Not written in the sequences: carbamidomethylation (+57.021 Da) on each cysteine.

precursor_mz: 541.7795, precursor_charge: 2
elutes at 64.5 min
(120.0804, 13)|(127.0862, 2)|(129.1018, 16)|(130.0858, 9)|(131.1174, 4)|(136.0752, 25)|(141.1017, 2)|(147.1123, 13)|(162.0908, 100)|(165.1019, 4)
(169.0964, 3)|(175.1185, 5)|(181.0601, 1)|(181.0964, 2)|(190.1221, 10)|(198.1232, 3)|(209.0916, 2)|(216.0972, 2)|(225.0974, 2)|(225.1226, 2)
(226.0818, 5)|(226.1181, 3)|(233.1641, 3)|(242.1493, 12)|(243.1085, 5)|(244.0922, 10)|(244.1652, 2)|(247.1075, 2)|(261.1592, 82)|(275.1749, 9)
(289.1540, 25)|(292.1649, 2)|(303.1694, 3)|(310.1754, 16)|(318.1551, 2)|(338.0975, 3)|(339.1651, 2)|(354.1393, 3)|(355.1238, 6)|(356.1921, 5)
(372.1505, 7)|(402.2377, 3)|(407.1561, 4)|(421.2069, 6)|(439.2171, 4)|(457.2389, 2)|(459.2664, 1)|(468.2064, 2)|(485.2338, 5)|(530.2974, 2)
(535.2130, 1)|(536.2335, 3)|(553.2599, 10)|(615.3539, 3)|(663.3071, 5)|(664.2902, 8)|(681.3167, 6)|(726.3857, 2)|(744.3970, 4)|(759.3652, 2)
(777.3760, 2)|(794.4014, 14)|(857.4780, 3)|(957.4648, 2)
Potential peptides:
1. (+26)-VYLQNEYK 90%
PTMs: an acetaldehyde adduct on the N-terminus
Error: +0.0 ppm
Matched intensity: 60%
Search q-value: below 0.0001
Protein match: Leucine-rich PPR motif-containing protein, mitochondrial (LRPPRC, P42704)
Position in protein: 171-178
Observed mass: 1081.544 Da
Order not fixed by the main ion series: none
Fragment ions:
(120.0804, 13) none|(127.0862, 2) none|(129.1018, 16) y1-H2O|(130.0858, 9) y1-NH3|(131.1174, 4) none|(136.0752, 25) Imm-Y|(141.1017, 2) none|(147.1123, 13) y1|(162.0908, 100) none|(165.1019, 4) none
(169.0964, 3) none|(175.1185, 5) none|(181.0601, 1) none|(181.0964, 2) none|(190.1221, 10) none|(198.1232, 3) none|(209.0916, 2) none|(216.0972, 2) internal-NE-CO|(225.0974, 2) none|(225.1226, 2) none
(226.0818, 5) internal-NE-H2O|(226.1181, 3) none|(233.1641, 3) none|(242.1493, 12) internal-LQ|(243.1085, 5) internal-QN|(244.0922, 10) internal-NE|(244.1652, 2) none|(247.1075, 2) none|(261.1592, 82) a2|(275.1749, 9) none
(289.1540, 25) b2|(292.1649, 2) y2-H2O|(303.1694, 3) none|(310.1754, 16) y2|(318.1551, 2) none|(338.0975, 3) none|(339.1651, 2) none|(354.1393, 3) internal-QNE-H2O|(355.1238, 6) none|(356.1921, 5) internal-LQN
(372.1505, 7) internal-QNE|(402.2377, 3) b3|(407.1561, 4) internal-NEY|(421.2069, 6) y3-H2O|(439.2171, 4) y3|(457.2389, 2) none|(459.2664, 1) none|(468.2064, 2) none|(485.2338, 5) internal-LQNE|(530.2974, 2) b4
(535.2130, 1) internal-QNEY|(536.2335, 3) y4-NH3|(553.2599, 10) y4|(615.3539, 3) none|(663.3071, 5) y5-H2O|(664.2902, 8) y5-NH3|(681.3167, 6) y5|(726.3857, 2) none|(744.3970, 4) none|(759.3652, 2) none
(777.3760, 2) y6-NH3|(794.4014, 14) y6|(857.4780, 3) none|(957.4648, 2) y7

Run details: Material from Homo sapiens was analysed. The sample: strain: OCI-AML5; material: cells. Digestion of the proteins employed trypsin. Acquired on Q Exactive HF with HCD.